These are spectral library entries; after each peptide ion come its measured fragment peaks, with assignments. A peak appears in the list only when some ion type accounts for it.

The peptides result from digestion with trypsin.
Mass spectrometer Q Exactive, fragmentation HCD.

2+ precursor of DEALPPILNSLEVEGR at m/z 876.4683
229.120	1	int. EV
232.141	3	y2
298.105	5	b3-H2O
308.199	4	int. LPP
316.115	11	b3
361.185	2	y3
401.205	6	a4
421.284	1	int. LPPI
429.200	2	b4
460.253	2	y4
613.844	3	y11²⁺
653.857	1	y12-NH3²⁺
662.370	100	y12²⁺
789.411	2	y7
903.458	5	y8
1016.543	8	y9
1226.680	8	y11
1323.734	41	y12
Estimated probability: 99%